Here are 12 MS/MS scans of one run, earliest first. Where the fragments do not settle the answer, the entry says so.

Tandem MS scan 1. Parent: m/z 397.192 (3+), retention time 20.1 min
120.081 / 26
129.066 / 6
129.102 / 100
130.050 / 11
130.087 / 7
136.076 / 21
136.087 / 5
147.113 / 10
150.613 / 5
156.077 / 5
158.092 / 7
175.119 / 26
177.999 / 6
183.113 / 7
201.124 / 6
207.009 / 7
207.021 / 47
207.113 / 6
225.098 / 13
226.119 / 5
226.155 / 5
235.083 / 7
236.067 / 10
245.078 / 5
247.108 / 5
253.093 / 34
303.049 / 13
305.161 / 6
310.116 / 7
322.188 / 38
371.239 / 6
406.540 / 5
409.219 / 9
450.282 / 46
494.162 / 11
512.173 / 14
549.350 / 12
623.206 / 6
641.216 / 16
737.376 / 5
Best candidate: DHGSDEVKFR [confident]
PTMs: none | Bond coverage: 7 of 9 | Organism: Homo sapiens | Stretches of unproven order: D1-H2, S4-D5
Fragment assignments: 120.081: imm F, 158.092: y1-NH3+, 175.119: y1+, 225.098: a2+, 235.083: b2-H2O+, 245.078: int(DE), 253.093: b2+, 305.161: y2-NH3+, 310.116: b3+, 322.188: y2+, 450.282: y3+, 494.162: b5-H2O+, 512.173: b5+, 549.350: y4+, 623.206: b6-H2O+, 641.216: b6+

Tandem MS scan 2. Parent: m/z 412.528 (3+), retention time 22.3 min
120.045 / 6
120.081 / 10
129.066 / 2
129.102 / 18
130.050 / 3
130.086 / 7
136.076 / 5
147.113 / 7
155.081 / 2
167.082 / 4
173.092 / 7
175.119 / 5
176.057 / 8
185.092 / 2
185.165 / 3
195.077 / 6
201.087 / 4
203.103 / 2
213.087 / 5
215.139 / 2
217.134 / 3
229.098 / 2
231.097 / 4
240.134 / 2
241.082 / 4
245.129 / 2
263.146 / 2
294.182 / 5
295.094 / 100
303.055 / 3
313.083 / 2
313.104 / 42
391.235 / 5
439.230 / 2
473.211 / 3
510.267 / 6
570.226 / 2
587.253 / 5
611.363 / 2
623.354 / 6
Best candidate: EENSRDNPFK [leaning]
Fragment assignments: 120.081: imm F, 129.102: y1-H2O+, 130.086: y1-NH3+, 147.113: y1+, 231.097: a2+, 241.082: b2-H2O+, 294.182: y2+, 391.235: y3+

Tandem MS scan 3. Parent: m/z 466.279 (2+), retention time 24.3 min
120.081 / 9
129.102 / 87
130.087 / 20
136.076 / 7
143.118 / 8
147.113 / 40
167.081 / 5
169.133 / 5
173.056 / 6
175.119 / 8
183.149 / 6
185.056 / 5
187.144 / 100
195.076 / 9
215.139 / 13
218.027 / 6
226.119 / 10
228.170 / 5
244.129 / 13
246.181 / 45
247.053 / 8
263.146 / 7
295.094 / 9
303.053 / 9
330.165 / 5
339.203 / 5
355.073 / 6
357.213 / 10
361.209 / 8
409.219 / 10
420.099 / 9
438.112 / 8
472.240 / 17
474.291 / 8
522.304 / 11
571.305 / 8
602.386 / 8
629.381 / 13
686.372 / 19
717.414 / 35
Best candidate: TLDKLDVK [confident]
PTMs: none | Bond coverage: 6 of 7 | Organism: Homo sapiens | Stretches of unproven order: T1-L2
Fragment assignments: 129.102: y1-H2O+, 130.087: y1-NH3+, 147.113: y1+, 187.144: a2+, 215.139: b2+, 228.170: y2-H2O+, 244.129: int(DK), 246.181: y2+, 330.165: b3+, 357.213: int(LDK), 361.209: y3+, 472.240: int(DKLD), 474.291: y4+, 602.386: y5+, 686.372: b6+, 717.414: y6+

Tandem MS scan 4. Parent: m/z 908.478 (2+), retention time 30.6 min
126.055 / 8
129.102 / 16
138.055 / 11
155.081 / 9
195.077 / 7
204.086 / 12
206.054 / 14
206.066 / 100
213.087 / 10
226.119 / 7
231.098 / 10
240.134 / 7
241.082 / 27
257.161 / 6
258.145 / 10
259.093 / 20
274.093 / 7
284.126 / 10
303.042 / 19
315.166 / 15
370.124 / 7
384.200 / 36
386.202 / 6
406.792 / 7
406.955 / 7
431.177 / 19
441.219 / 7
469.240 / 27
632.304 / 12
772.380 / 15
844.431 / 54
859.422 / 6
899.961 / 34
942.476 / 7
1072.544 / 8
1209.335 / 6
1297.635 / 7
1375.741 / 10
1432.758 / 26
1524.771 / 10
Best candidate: (ac)-ANRGPAYGLSREVQQK [doubtful]
Fragment assignments: 129.102: y1-H2O+, 226.119: int(GPA), 257.161: y2-H2O+, 258.145: y2-NH3+, 384.200: b3+, 386.202: y3-NH3+, 441.219: b4+, 772.380: b7+, 899.961: precursor-NH3++, 942.476: b9+, 1297.635: b12-NH3+, 1375.741: y12+, 1432.758: y13+, 1524.771: b14-NH3+

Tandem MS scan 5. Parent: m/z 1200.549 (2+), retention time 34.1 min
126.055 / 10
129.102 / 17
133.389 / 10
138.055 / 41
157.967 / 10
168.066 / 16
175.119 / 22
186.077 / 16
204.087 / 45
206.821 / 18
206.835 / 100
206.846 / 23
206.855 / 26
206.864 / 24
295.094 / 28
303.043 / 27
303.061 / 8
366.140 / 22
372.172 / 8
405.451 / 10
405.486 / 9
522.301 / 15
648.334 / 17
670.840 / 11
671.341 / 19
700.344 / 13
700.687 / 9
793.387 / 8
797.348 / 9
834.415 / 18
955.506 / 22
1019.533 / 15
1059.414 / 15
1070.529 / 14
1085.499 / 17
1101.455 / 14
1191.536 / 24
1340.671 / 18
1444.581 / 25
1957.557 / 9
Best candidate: LEGQEEEEDNRDSSMKLSFR at M+1 [fairly confident]
PTMs: none | Bond coverage: 5 of 19 | Organism: Homo sapiens | Stretches of unproven order: L1-D9, N10-R11, S13-K16, L17-F19
Fragment assignments: 175.119: y1+, 522.301: y4+, 670.840: y11++, 671.341: y11++ iso1, 955.506: y8+, 1059.414: b9+, 1070.529: y9+, 1191.536: precursor-NH3++, 1340.671: y11+, 1444.581: b12+

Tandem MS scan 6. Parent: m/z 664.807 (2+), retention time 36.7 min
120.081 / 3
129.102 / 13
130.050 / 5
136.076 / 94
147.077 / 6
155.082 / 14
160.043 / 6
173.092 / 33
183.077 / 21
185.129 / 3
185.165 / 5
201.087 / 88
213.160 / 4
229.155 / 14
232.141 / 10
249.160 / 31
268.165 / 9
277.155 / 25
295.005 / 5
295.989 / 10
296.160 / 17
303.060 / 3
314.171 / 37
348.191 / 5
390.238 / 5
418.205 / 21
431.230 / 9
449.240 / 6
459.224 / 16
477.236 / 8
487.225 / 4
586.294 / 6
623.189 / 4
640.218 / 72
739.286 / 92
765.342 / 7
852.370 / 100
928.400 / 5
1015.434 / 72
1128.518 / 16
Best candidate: unknown

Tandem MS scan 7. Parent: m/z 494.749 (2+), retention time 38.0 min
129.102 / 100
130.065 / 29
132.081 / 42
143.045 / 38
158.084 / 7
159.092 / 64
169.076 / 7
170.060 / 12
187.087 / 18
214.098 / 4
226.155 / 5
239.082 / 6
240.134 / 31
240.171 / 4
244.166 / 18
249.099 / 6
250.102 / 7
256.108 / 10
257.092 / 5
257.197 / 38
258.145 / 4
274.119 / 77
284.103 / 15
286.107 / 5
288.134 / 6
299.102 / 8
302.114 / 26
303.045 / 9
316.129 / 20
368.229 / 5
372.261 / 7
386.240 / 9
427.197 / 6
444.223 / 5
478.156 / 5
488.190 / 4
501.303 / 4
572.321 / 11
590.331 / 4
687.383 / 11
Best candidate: KDDEEKPK [doubtful]
Fragment assignments: 129.102: y1-H2O+, 226.155: y2-H2O+, 244.166: y2+, 372.261: y3+, 488.190: b4+, 501.303: y4+

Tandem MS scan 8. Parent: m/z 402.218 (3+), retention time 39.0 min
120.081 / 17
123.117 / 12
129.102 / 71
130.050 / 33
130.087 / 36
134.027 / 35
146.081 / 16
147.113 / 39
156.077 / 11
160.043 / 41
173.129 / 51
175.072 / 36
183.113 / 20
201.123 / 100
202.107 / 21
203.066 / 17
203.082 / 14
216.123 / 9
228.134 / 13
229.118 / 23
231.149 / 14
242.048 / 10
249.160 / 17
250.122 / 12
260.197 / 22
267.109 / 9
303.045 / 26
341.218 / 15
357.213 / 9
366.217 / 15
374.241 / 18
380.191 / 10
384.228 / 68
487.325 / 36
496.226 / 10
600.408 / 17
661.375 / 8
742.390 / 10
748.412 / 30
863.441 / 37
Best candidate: IDLDSMRNLK [confident]
PTMs: none | Bond coverage: 7 of 9 | Organism: Homo sapiens | Stretches of unproven order: I1-D2, M6-R7
Fragment assignments: 129.102: y1-H2O+, 130.087: y1-NH3+, 147.113: y1+, 201.123: a2+, 229.118: b2+, 260.197: y2+, 357.213: y3-NH3+, 374.241: y3+, 661.375: y5+, 748.412: y6+, 863.441: y7+

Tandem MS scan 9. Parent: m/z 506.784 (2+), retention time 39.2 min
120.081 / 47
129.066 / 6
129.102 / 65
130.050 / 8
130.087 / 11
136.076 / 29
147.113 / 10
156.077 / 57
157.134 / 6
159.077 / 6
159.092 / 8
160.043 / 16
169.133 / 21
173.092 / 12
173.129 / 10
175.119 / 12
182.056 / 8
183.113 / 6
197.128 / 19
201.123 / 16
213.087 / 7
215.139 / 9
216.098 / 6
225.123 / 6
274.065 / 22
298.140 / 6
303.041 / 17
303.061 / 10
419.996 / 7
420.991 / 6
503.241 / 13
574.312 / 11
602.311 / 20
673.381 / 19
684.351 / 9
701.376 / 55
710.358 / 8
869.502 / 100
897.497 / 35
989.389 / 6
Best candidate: NTMRVVPVP [confident]
PTMs: none | Bond coverage: 6 of 8 | Organism: Homo sapiens | Stretches of unproven order: N1-T2, M3-R4
Fragment assignments: 197.128: y2-H2O+, 215.139: y2+, 216.098: b2+, 503.241: b4+, 574.312: a5+, 602.311: b5+, 673.381: a6+, 684.351: b6-NH3+, 701.376: b6+, 869.502: a8+, 897.497: b8+

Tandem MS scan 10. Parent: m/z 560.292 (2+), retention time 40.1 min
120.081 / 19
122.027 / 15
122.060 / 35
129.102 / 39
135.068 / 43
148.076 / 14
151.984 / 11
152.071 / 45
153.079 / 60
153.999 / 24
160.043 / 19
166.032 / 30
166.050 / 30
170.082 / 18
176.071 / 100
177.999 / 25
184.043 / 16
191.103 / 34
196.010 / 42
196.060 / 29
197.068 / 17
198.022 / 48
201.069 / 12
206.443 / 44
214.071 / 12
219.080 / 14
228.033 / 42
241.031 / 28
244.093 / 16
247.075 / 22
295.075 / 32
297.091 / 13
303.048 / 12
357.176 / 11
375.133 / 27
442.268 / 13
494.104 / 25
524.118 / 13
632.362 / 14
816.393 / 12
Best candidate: MDQLAKELTA [leaning]
Fragment assignments: 191.103: y2+, 219.080: a2+, 247.075: b2+, 375.133: b3+, 632.362: y6+, 816.393: b7+

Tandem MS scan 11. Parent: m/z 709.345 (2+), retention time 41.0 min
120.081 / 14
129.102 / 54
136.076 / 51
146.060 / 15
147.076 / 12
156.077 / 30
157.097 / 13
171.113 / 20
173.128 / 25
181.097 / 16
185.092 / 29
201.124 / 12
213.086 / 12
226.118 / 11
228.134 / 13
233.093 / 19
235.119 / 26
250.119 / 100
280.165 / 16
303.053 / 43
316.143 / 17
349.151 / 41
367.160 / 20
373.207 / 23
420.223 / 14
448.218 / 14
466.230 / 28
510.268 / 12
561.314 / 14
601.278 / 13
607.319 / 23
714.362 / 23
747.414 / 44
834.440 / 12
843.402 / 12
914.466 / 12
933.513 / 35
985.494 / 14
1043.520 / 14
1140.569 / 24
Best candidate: NYPSLELDKMAH [confident]
PTMs: none | Bond coverage: 6 of 11 | Organism: Homo sapiens | Stretches of unproven order: N1-Y2, S4-L5, D8-A11
Fragment assignments: 136.076: imm Y, 156.077: y1+, 250.119: a2+, 601.278: y5+, 714.362: y6+, 843.402: y7+, 1043.520: y9+, 1140.569: y10+

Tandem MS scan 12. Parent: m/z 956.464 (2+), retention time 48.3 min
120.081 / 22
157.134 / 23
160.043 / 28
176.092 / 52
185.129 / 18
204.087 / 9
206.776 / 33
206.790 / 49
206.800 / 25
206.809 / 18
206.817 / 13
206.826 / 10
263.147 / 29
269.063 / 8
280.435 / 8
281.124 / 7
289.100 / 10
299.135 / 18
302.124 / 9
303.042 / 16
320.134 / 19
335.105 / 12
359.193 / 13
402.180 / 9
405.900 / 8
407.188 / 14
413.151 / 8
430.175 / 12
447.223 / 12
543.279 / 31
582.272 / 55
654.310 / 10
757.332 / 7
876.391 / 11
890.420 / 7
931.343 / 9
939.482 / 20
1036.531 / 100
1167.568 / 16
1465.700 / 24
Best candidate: LAFDPSNMPPGIEPSPDK [fairly confident]
PTMs: none | Bond coverage: 7 of 17 | Organism: Bos taurus | Stretches of unproven order: L1-A2, F3-D4, P5-N7, P10-E13, P14-S15, P16-K18
Fragment assignments: 120.081: imm F, 157.134: a2+, 185.129: b2+, 281.124: int(PSN-H2O), 299.135: int(PSN), 359.193: y3+, 430.175: int(PSNM), 447.223: b4+, 543.279: y5+, 654.310: y6-H2O+, 876.391: b8+, 939.482: y9+, 1036.531: y10+, 1167.568: y11+, 1465.700: y14+

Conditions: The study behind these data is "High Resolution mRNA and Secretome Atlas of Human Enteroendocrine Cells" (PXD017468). The biological material was derived from Homo sapiens. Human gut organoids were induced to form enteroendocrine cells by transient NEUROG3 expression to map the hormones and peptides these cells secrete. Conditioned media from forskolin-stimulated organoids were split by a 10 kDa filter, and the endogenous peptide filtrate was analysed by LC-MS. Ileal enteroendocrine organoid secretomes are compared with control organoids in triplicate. Experimental condition: material: organoid conditioned medium; treatment: forskolin; dose: 10 µM; time: 24 h secretion after 5 days differentiation; extract: 10 kDa filtrate, endogenous peptides. enzyme=trypsin. Measured on Q Exactive HF (HCD).